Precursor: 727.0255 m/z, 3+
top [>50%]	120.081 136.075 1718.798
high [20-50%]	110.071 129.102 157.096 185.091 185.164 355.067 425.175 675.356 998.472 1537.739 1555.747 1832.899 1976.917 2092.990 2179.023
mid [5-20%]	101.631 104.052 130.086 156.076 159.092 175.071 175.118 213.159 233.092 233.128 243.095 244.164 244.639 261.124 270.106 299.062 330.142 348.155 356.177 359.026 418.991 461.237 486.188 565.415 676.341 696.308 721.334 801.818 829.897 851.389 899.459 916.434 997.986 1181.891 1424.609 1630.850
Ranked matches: {"SPYIYPLYGLGELPQGFAR + a potassium ion in place of a proton (+37.956 Da) (site open)": 0.40}
Labelled peaks:
| m/z | ion |
|---|---|
| 136.075 | imm(Y) |
| 1718.798 | y15 |
| 120.081 | imm(F) |
| 157.096 | a2 |
| 1555.747 | y14 |
| 185.091 | b2 |
| 1537.739 | y14-H2O |
| 675.356 | y6 |
| 348.155 | b3 |
| 175.118 | y1 |
| 997.986 | y17++ |
| 233.128 | internal PY-CO |
| 261.124 | internal PY |
| 330.142 | b3-H2O |
| 851.389 | y15-NH3++ |
| 461.237 | b4 |
| 721.334 | y13-NH3++ |

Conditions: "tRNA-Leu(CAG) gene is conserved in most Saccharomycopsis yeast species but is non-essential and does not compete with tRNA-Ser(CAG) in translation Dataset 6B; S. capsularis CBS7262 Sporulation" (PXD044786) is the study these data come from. Taxon: Saccharomycopsis capsularis. Recorded for this sample: strain: CBS7262; material: cells; treatment: sporulation conditions; medium: YM agar; time: 24 days at 25°C. Enzyme: trypsin. What were the spectra measured on? Q Exactive. Fragment peaks have been charge-reduced to 1+ wherever their charge could be determined.